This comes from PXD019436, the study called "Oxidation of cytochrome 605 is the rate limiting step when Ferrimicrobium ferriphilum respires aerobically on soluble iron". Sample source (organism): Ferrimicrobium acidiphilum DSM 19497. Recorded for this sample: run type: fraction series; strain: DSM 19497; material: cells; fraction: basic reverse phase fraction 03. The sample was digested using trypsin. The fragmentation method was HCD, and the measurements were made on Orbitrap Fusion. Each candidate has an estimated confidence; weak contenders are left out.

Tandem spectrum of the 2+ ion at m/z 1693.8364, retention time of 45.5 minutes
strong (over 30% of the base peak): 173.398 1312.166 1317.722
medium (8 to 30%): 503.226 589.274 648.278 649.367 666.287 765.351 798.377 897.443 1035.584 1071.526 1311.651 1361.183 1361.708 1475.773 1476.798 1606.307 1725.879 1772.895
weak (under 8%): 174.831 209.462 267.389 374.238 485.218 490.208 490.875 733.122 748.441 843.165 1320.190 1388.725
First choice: SAW[Oxidation]AAYVPGAFPDNVVSYSAPNASTVVFQLNK - doubtful, 35% or anything else - leaning, 65%
Peak labels:
- y3, 374.238
- b5-H2O, 485.218
- b5, 503.226
- b6-H2O, 648.278
- y5, 649.367
- b6, 666.287
- y6, 748.441
- b7, 765.351
- y9, 1035.584
- y25^2, 1311.651
- y12, 1317.722
- y26^2, 1361.183
- y14, 1475.773
- y30-NH3^2, 1606.307
- y16, 1725.879